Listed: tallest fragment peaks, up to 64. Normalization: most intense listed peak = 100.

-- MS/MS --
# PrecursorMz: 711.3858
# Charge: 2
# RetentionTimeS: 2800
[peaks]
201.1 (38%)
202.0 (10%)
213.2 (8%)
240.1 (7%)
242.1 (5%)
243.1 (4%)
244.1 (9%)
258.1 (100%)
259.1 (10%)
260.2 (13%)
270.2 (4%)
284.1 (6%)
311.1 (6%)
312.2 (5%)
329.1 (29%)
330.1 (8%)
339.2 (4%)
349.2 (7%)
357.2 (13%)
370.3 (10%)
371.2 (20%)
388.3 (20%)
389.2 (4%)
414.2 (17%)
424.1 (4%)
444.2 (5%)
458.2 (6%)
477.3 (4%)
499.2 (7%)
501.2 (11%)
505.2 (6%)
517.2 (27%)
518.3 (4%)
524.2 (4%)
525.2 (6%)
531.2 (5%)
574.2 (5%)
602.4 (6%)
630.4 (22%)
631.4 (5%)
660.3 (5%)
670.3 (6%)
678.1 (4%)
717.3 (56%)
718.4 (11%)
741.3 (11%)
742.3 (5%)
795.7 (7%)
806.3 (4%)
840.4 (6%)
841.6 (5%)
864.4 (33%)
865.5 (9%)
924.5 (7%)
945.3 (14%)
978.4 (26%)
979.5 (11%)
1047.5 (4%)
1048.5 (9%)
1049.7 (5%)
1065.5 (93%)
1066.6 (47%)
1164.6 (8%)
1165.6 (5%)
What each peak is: {"260.2": "y2 +LK", "388.3": "y3 +Q", "517.2": "y4 +E", "630.4": "y5 +L", "717.3": "y6 +S", "864.4": "y7 +F", "978.4": "y8 +N", "1065.5": "y9 +S", "1164.6": "y10 +V", "201.1": "b2 +SI", "258.1": "b3 +G", "357.2": "b4 +V", "444.2": "b5 +S", "242.1": "y2-H2O", "370.3": "y3-H2O", "371.2": "y3-NH3", "499.2": "y4-H2O", "1047.5": "y9-H2O", "1048.5": "y9-NH3", "240.1": "b3-H2O", "339.2": "b4-H2O", "329.1": "a4", "389.2": "y3 13C", "518.3": "y4 13C", "631.4": "y5 13C", "718.4": "y6 13C", "865.5": "y7 13C", "979.5": "y8 13C", "1066.6": "y9 13C", "1165.6": "y10 13C"}
Best hit: SIGVSNFSLEQLK
Confidence: high, 99%
Modified residues: none
Theoretical neutral mass: 1420.7562 Da
Matched intensity: 74%
Bond coverage: 10 of 12
Source protein: Aldo-keto reductase IolS (iolS, P46336)
Precursor neutral mass: 1420.757 Da

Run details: Taxon: Bacillus subtilis subsp. subtilis NCIB 3610 = ATCC 6051 = DSM 10. Sample conditions: strain: NCIB 3610; material: pellicle biofilm cells; time: 28 h. The protease here was trypsin. Peptide fragmentation: HCD. Expect fragment mass errors of up to 0.5 m/z.